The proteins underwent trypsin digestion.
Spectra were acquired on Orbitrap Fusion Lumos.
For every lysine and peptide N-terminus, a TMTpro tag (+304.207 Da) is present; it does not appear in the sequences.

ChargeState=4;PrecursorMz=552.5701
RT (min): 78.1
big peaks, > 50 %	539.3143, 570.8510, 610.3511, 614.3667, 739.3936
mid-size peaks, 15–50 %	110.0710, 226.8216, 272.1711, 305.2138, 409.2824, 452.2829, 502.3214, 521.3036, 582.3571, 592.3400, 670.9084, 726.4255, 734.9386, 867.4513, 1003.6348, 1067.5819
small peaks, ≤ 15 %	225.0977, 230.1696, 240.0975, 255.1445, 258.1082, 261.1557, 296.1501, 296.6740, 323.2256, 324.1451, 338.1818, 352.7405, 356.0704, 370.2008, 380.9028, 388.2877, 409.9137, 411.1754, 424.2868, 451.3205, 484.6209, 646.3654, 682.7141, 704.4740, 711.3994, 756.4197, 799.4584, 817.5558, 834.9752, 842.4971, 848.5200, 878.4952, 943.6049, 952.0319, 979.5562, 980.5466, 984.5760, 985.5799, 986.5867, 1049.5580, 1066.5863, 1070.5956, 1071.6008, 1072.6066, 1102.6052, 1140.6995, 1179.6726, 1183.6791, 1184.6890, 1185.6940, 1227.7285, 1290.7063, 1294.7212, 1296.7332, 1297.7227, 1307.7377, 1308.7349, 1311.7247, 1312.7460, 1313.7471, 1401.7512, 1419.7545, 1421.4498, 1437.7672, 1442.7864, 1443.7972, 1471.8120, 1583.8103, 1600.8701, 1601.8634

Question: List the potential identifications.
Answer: {"FSAEQLSHWLKPR": "secure, 99%"}

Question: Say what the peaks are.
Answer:
- y7²⁺, 614.3667
- b3, 610.3511
- b2, 539.3143
- b4, 739.3936
- y6²⁺, 570.8510
- y5²⁺, 502.3214
- y8²⁺, 670.9084
- b1, 452.2829
- b5, 867.4513
- b2-H2O, 521.3036
- y9-NH3²⁺, 726.4255
- imm(H), 110.0710
- y2, 272.1711
- y9²⁺, 734.9386
- y5, 1003.6348
- y4²⁺, 409.2824
- a3, 582.3571
- b3-H2O, 592.3400
- tag ion, 305.2138
- y6³⁺, 380.9028
- y4, 817.5558
- y10²⁺, 799.4584
- int. SH, 225.0977
- a1, 424.2868
- y12²⁺, 878.4952
- a4, 711.3994
- y3²⁺, 352.7405
- int. EQ-H2O, 240.0975
- y3, 704.4740
- y7³⁺, 409.9137
- y11²⁺, 834.9752
- y2-NH3, 255.1445
- int. SHW, 411.1754
- int. HW-CO, 296.1501
- int. EQ, 258.1082
- b7-H2O, 1049.5580
- y7, 1227.7285
- int. HW, 324.1451
- y6, 1140.6995
- int. LSH, 338.1818